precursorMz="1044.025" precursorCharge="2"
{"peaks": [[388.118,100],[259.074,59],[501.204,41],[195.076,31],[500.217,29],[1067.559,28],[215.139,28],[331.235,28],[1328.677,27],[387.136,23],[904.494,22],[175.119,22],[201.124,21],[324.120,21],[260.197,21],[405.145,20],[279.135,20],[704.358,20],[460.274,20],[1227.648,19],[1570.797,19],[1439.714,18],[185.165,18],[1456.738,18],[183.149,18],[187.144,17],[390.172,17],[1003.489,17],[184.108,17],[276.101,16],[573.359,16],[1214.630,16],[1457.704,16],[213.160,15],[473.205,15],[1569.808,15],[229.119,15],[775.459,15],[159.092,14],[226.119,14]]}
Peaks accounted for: y2 +LK at 260.197, y3 +A at 331.235, y4 +E at 460.274, y5 +L at 573.359, y7 +TT at 775.459, y8 +E at 904.494, y9 +Y at 1067.559, y10 +F at 1214.630, y11 +N at 1328.677, y12 +Q at 1456.738, y13 +L at 1569.808, b2 +QM(+15.99) at 276.101, b3 +E at 405.145, y12-17 at 1439.714, b2-17 at 259.074, b3-18 at 387.136, b3-17 at 388.118, b4-18 at 500.217, b4-17 at 501.204, int(TL-28) at 187.144, int(TL) at 215.139, int(M(+15.99)EL) at 390.172
Top candidate: QM(+15.99)ELLQNFYETTLEALK
Confidence: very strong
Other candidates: none
Mods: oxidation on M2
Elemental formula: C93H147N21O31S
Bond coverage: 13 of 16
Measured neutral mass: 2086.035 Da

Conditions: The peptides come from proteins digested with trypsin. The instrument was Orbitrap Fusion Lumos.